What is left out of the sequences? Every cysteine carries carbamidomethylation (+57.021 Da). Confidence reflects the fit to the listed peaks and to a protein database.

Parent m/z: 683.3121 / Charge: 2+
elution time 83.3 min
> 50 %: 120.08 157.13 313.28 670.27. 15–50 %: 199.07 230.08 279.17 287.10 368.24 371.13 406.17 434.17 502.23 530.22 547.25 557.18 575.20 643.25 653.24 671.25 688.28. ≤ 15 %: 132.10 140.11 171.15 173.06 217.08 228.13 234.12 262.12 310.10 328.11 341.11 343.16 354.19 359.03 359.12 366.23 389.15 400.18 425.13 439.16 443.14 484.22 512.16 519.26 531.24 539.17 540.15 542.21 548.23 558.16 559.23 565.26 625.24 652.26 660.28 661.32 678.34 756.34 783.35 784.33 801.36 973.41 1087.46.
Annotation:
  120.08 imm(F)
  670.27 b6-H2O
  434.17 GDNF internal
  688.28 b6
  279.17 y2
  287.10 GDN internal
  547.25 y5-H2O
  671.25 b6-NH3
  557.18 b5-H2O
  230.08 DN internal
  199.07 b2-H2O
  575.20 b5
  548.23 y5-NH3
  234.12 NF-CO internal
  558.16 b5-NH3
  343.16 DNI internal
  678.34 y6
  443.14 b4-H2O
  132.10 y1
  661.32 y6-NH3
  801.36 b7
  400.18 LGDN internal
  784.33 b7-NH3
  359.12 EDN internal
  262.12 NF internal
  328.11 b3-H2O
  660.28 a6
  1087.46 b10
  341.11 EDN-H2O internal
  973.41 b9
  217.08 b2
  783.35 b7-H2O
  565.26 y5
  173.06 GD internal
  228.13 NI internal
What it could be:
#1 ESEDNILGDNFL, 0.99
Modifications: none
Bonds covered: 7 of 11
Protein's organism: Candida albicans
Termini: one end was not made by the enzyme
Order not shown by the fragments: E1-S2, E3-N5, G8-D9

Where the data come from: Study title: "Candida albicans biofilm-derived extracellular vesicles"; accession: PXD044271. Sampled organism(s): Candida albicans. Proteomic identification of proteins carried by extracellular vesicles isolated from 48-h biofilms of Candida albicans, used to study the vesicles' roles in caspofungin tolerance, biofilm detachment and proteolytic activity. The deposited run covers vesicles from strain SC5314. The sample: strain: SC5314; material: biofilm-derived extracellular vesicles; medium: RPMI 1640 with HEPES; time: 48 h biofilm growth. Protein digestion was performed with trypsin. Data acquired on Q Exactive HF.